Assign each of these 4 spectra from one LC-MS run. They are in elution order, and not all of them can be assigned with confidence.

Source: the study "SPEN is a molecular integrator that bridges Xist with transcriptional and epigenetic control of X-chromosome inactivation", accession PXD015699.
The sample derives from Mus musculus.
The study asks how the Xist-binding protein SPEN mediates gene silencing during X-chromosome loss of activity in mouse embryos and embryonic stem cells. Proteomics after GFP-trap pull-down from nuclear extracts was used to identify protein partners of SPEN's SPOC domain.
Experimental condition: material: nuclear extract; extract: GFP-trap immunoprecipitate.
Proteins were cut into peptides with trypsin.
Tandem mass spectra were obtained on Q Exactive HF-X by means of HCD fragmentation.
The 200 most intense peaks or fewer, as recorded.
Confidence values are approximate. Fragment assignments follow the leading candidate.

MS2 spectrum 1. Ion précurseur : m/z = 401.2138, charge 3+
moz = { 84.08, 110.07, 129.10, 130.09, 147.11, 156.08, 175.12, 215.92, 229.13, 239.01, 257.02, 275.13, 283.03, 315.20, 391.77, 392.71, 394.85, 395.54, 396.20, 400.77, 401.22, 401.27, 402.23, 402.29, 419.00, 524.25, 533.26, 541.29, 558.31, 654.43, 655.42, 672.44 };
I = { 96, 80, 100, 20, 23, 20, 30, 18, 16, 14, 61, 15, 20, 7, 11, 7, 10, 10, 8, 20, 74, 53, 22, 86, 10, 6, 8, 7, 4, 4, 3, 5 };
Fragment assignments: none
Rank 1: unknown
Observed mass: 1200.620 Da

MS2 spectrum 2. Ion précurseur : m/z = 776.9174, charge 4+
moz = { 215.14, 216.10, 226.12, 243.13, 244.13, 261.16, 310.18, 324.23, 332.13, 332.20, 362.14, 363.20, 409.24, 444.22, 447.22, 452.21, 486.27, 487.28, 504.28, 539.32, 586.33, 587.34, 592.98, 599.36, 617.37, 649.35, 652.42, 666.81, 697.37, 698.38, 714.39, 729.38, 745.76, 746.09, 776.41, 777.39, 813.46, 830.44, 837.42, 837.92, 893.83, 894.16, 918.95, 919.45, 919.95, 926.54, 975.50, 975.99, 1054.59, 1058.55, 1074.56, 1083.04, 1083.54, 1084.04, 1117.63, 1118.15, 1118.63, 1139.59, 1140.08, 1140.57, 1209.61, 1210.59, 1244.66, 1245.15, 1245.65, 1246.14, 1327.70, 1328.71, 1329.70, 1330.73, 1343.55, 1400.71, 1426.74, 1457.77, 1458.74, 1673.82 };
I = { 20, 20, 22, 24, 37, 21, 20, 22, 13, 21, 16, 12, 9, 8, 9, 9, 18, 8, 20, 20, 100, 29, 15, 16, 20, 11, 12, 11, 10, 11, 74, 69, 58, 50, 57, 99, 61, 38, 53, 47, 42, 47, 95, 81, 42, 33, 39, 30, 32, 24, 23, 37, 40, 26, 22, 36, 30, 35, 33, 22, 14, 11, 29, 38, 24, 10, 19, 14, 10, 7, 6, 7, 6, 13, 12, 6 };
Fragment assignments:
* 918.95 = y17++
* 919.45 = y17++ isotope
* 729.38 = y14++
* 837.42 = y16++
* 837.92 = y16++ isotope
* 919.95 = y17++ 2nd isotope
* 1083.54 = y20++ isotope
* 975.50 = y18++
* 1245.15 = y23++ isotope
* 244.13 = b3
* 1083.04 = y20++
* 1139.59 = y21++
* 1118.63 = y10 isotope
* 1244.66 = y23++
* 1084.04 = y20++ 2nd isotope
* 1245.65 = y23++ 2nd isotope
* 324.23 = int LLP
* 226.12 = b3-H2O
* 1117.63 = y10
* 332.20 = int AFL
* 539.32 = int PILSQ
* 617.37 = b6
* 504.28 = b5
* 486.27 = b5-H2O
* 599.36 = b6-H2O
* 1457.77 = y14
* 447.22 = y4
* 487.28 = b5-H2O isotope
* 1400.71 = y13
* 1673.82 = y16
Rank 1: TAAFLLPILSQIYTDGPGEALRAMKENGK
Confidence in the match: highly likely
Molecular formula: C139H226N36O42S | Species: Mus musculus | Observed mass: 3103.640 Da | Order not shown by the fragments: T1-A3, F4-L5, P7-I8, S10-Q11, T14-D15, P17-E19, A20-K25, E26-K29

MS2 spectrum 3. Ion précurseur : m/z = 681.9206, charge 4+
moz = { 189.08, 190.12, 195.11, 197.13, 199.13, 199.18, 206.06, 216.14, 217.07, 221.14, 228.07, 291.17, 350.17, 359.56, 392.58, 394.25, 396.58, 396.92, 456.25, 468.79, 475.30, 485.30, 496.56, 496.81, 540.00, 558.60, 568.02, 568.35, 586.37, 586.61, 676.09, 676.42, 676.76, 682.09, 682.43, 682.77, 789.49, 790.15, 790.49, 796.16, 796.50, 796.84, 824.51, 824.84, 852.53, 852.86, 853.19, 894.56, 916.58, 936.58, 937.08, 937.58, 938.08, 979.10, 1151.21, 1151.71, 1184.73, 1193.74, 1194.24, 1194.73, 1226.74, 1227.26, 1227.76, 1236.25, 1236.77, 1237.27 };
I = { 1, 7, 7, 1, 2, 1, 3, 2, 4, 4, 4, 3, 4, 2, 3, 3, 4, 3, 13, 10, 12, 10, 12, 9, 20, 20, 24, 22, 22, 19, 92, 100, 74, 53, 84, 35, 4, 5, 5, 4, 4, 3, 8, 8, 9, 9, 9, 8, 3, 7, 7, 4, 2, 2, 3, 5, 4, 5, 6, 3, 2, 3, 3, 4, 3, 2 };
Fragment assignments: none
Rank 1: unidentified
Observed mass: 2723.653 Da

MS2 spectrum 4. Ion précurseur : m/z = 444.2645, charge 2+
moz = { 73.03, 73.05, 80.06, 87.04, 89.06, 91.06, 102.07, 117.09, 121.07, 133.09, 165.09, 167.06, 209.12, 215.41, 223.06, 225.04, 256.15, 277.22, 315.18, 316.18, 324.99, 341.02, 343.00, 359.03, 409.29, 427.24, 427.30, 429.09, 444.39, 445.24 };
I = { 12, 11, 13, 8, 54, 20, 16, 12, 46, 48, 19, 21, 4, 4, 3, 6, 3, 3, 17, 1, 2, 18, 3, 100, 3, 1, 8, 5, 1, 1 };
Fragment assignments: none
Rank 1: unassigned
Observed mass: 886.514 Da